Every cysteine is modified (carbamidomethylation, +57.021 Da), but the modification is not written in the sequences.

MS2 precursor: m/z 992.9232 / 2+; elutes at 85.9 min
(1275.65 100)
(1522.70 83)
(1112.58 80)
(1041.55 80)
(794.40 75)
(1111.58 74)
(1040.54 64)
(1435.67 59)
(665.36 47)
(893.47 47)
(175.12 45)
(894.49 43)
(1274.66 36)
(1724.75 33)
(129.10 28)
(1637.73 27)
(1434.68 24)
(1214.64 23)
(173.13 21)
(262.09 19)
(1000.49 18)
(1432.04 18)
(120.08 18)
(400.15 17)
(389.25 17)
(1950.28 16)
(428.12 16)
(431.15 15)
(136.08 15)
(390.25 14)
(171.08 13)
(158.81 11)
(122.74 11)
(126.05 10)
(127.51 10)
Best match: GGM(ox)SDSCYAFVEFETIR - firm, 99%
Modified residues: oxidation on M3 | Calculated mass: 1983.8343 Da | Error: -1.2 ppm | Bond coverage: 10 of 16 | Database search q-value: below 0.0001 | Source protein: RNA recognition motif-containing protein (TGME49_209850, S8GUL9) | Location: 250-266 | Organism: Toxoplasma gondii
Peak assignments: [(120.08, "immonium F"), (136.08, "immonium Y"), (175.12, "y1"), (262.09, "b3"), (389.25, "y3"), (400.15, "b5-CH4SO"), (665.36, "y5"), (794.40, "y6"), (893.47, "y7"), (1040.54, "y8"), (1041.55, "y8 isotope"), (1111.58, "y9"), (1112.58, "y9 isotope"), (1274.66, "y10"), (1434.68, "y11")]

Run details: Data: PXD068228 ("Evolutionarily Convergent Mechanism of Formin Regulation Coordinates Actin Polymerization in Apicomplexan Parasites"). Species sampled: Toxoplasma gondii ME49. Protease: trypsin. The spectra were recorded on Orbitrap Eclipse.